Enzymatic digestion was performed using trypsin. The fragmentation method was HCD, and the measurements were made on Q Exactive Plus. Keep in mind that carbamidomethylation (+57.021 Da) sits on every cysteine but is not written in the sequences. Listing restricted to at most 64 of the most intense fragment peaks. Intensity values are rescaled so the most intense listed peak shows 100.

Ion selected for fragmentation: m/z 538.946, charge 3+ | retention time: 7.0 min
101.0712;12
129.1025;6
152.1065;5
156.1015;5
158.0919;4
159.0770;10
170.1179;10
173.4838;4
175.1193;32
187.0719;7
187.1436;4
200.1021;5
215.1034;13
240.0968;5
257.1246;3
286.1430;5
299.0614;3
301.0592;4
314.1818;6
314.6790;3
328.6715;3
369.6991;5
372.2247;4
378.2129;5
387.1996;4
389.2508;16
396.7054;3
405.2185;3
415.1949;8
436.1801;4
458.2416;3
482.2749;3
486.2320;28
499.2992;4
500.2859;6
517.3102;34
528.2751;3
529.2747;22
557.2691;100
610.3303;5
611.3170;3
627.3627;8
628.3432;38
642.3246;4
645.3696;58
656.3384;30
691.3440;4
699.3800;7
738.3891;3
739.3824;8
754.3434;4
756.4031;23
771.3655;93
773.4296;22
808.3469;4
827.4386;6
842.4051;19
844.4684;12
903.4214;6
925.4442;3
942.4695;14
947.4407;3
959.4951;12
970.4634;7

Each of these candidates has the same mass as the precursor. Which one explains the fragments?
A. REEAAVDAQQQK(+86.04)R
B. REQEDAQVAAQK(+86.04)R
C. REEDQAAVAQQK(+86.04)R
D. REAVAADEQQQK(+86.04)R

Candidate A: REEAAVDAQQQK(+86.04)R.

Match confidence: 0.90
Matched peaks: b5 = 557.2691, b7 = 771.3655, y4 = 645.3696, y4-NH3 = 628.3432, y3 = 517.3102, y1 = 175.1193, b6 = 656.3384, b4 = 486.2320, y5-NH3 = 756.4031, y5 = 773.4296, a5 = 529.2747, b8 = 842.4051, y2 = 389.2508, y7-NH3 = 942.4695, int VD = 215.1034, Imm-Q = 101.0712, y7 = 959.4951, y6 = 844.4684, int DA-CO = 159.0770, y4-H2O = 627.3627, b3 = 415.1949, b9 = 970.4634, int DA = 187.0719, y3-NH3 = 500.2859, y6-NH3 = 827.4386, int AQ = 200.1021, int AVD = 286.1430, b7-NH3 = 754.3434, y1-NH3 = 158.0919, a3 = 387.1996, y3-H2O = 499.2992, y2-NH3 = 372.2247, y4-NH3++ = 314.6790, b6++ = 328.6715, int QQ = 257.1246